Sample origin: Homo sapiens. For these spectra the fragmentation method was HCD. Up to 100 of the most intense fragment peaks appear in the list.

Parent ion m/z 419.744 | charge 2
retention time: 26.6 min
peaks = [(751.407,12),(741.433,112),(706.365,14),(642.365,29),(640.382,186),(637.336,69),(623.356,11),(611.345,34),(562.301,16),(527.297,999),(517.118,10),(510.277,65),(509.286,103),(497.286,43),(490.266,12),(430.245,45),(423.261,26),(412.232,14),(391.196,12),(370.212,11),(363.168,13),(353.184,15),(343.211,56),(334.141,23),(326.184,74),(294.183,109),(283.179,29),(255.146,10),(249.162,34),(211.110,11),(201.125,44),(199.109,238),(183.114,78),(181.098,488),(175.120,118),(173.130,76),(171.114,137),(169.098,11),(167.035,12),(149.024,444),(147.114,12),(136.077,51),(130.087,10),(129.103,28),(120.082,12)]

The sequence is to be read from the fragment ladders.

Neutral precursor mass: 837.473 Da, from m/z 419.744 at charge 2+.

y series, read from the C-terminus, beginning at water plus a proton (19.018):
y1 175.120: +156.102 = R
y3 343.211: +168.091 = a gap that may be A + P (this step gives no order)
y4 430.245: +87.034 = S
y5 527.297: +97.052 = P
y6 640.382: +113.085 = L/I
y7 741.433: +101.051 = T
What is left from the last y ion to MH+: 97.05 = P

Sequence with mass gaps: PTLPS[168.091 Da]R. Any L could be I.

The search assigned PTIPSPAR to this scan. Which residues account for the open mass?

- PA: calculated 168.090, observed 168.091
Whole peptide: calculated 837.471 Da, measured 837.473.

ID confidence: 99%
Assignments:
169.098 internal-PA
171.114 a2
175.120 y1
181.098 b2-H2O
199.109 b2
255.146 y5-H2O 2+
294.183 b3-H2O
326.184 y3-NH3
343.211 y3
353.184 internal-PSPA
412.232 y4-H2O
430.245 y4
509.286 y5-H2O
527.297 y5
623.356 y6-NH3
640.382 y6
741.433 y7